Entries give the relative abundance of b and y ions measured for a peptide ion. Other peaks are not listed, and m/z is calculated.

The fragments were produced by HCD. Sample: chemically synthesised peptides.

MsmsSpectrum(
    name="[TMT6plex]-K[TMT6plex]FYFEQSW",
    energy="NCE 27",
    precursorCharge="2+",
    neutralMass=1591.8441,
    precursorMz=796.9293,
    data=[(205.10,9.0,"y1"),(292.13,16.0,"y2"),(420.19,5.0,"y3"),(522.82,13.0,"b4^2"),(549.23,1.0,"y4"),(587.34,42.0,"b5^2"),(587.43,7.0,"b1"),(651.37,100.0,"b6^2"),(694.88,97.0,"b7^2"),(696.30,2.0,"y5"),(734.50,4.0,"b2"),(897.56,6.0,"b3"),(1044.63,5.0,"b4"),(1173.67,9.0,"b5"),(1301.73,5.0,"b6"),(1388.76,1.0,"b7")]
)

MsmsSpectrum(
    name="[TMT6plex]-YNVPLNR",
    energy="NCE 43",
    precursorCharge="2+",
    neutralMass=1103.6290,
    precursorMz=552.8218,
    data=[(175.12,59.0,"y1"),(289.16,7.0,"y2"),(393.23,25.0,"b1"),(402.25,3.0,"y3"),(499.30,32.0,"y4"),(507.28,100.0,"b2"),(598.37,8.0,"y5"),(606.34,71.0,"b3"),(703.40,3.0,"b4"),(712.41,13.0,"y6"),(816.48,5.0,"b5")]
)

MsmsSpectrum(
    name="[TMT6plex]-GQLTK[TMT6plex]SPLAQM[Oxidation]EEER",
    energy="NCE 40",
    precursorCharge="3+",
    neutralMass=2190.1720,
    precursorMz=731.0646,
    data=[(175.12,100.0,"y1"),(287.19,27.0,"b1"),(304.16,92.0,"y2"),(415.25,53.0,"b2"),(433.20,27.0,"y3"),(493.82,45.0,"b5^2"),(528.33,43.0,"b3"),(537.34,71.0,"b6^2"),(562.25,16.0,"y4"),(585.87,6.0,"b7^2"),(629.38,21.0,"b4"),(642.41,65.0,"b8^2"),(677.93,57.0,"b9^2"),(741.96,39.0,"b10^2"),(908.38,1.0,"y7"),(944.52,6.0,"b13^2"),(1009.04,2.0,"b14^2"),(1073.67,4.0,"b6"),(1118.51,3.0,"y9"),(1170.72,1.0,"b7"),(1205.55,1.0,"y10"),(1283.81,2.0,"b8"),(1354.85,1.0,"b9")]
)

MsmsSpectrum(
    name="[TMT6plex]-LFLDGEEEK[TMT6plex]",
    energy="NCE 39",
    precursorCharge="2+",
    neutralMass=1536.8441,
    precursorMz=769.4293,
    data=[(343.25,85.0,"b1"),(376.28,73.0,"y1"),(490.32,69.0,"b2"),(505.32,33.0,"y2"),(603.41,21.0,"b3"),(634.36,24.0,"y3"),(718.43,100.0,"b4"),(763.40,4.0,"y4"),(775.46,8.0,"b5"),(820.42,100.0,"y5"),(904.50,15.0,"b6"),(935.45,32.0,"y6"),(1033.54,16.0,"b7"),(1048.54,29.0,"y7"),(1162.58,12.0,"b8"),(1195.60,19.0,"y8")]
)

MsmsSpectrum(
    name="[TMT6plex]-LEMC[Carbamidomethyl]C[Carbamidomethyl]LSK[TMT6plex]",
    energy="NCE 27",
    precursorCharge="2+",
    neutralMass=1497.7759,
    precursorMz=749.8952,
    data=[(343.25,95.0,"b1"),(376.28,57.0,"y1"),(463.31,61.0,"y2"),(472.30,100.0,"b2"),(576.39,32.0,"y3"),(603.34,50.0,"b3"),(736.42,34.0,"y4"),(763.37,32.0,"b4"),(896.45,43.0,"y5"),(923.40,22.0,"b5"),(1027.49,61.0,"y6"),(1036.48,30.0,"b6"),(1123.51,19.0,"b7"),(1156.54,64.0,"y7")]
)

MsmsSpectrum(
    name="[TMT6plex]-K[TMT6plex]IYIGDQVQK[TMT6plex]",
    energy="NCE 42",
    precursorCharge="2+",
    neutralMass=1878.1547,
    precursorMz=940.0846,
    data=[(376.28,60.0,"y1"),(504.33,34.0,"y2"),(574.86,19.0,"b6^2"),(587.43,100.0,"b1"),(603.40,25.0,"y3"),(700.51,31.0,"b2"),(731.46,28.0,"y4"),(846.49,8.0,"y5"),(863.58,35.0,"b3"),(903.51,9.0,"y6"),(976.66,16.0,"b4"),(1016.59,9.0,"y7"),(1148.71,37.0,"b6")]
)

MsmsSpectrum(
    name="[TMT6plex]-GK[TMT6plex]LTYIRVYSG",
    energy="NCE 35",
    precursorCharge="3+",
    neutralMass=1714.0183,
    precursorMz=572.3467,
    data=[(163.07,30.9,"y2"),(287.19,5.5,"b1"),(322.73,21.8,"b2^2"),(326.13,10.9,"y3"),(379.27,18.2,"b3^2"),(429.79,45.5,"b4^2"),(511.33,100.0,"b5^2"),(567.87,54.5,"b6^2"),(581.30,7.3,"y5"),(645.92,5.5,"b7^2"),(694.39,9.1,"y6"),(714.92,9.1,"y10^2"),(776.98,3.6,"b9^2"),(857.45,12.7,"y7"),(958.50,12.7,"y8"),(1071.58,5.5,"y9")]
)

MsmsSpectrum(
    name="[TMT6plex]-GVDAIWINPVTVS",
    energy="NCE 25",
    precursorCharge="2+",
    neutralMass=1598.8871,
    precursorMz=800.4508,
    data=[(205.12,3.0,"y2"),(306.17,5.0,"y3"),(501.29,3.0,"b3"),(502.29,24.0,"y5"),(572.32,3.0,"b4"),(616.33,7.0,"y6"),(685.41,48.0,"b5"),(871.49,37.0,"b6"),(915.49,1.0,"y8"),(984.57,53.0,"b7"),(1098.61,100.0,"b8"),(1099.61,62.0,"y10"),(1294.74,7.0,"b10")]
)

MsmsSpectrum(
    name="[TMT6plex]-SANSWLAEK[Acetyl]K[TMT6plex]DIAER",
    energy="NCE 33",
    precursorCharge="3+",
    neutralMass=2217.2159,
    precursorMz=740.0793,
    data=[(175.12,67.0,"y1"),(304.16,6.0,"y2"),(317.20,13.0,"b1"),(375.20,9.0,"y3"),(388.24,5.0,"b2"),(488.28,100.0,"y4"),(502.28,10.0,"b3"),(565.84,29.0,"y7^2"),(589.31,26.0,"b4"),(603.31,8.0,"y5"),(630.36,6.0,"y8^2"),(665.88,8.0,"y9^2"),(722.42,28.0,"y10^2"),(775.39,27.0,"b5"),(808.46,12.0,"b10^2"),(858.98,6.0,"y12^2"),(865.98,56.0,"b11^2"),(888.48,11.0,"b6"),(922.52,9.0,"b12^2"),(951.52,7.0,"y14^2"),(959.51,9.0,"b7"),(1022.56,32.0,"b14^2"),(1088.56,6.0,"b8"),(1130.67,5.0,"y7"),(1259.72,7.0,"y8"),(1330.75,4.0,"y9")]
)

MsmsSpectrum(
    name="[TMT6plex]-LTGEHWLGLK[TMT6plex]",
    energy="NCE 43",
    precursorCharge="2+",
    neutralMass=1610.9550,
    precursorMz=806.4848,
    data=[(343.25,50.0,"b1"),(376.28,66.0,"y1"),(384.22,13.0,"b5^2"),(444.30,22.0,"b2"),(489.36,15.0,"y2"),(501.32,28.0,"b3"),(533.80,4.0,"b7^2"),(546.38,72.0,"y3"),(630.37,100.0,"b4"),(659.47,51.0,"y4"),(767.42,82.0,"b5"),(845.54,31.0,"y5"),(953.50,24.0,"b6"),(982.60,14.0,"y6"),(1066.59,15.0,"b7"),(1123.61,10.0,"b8"),(1168.67,4.0,"y8"),(1236.69,4.0,"b9"),(1269.72,4.0,"y9")]
)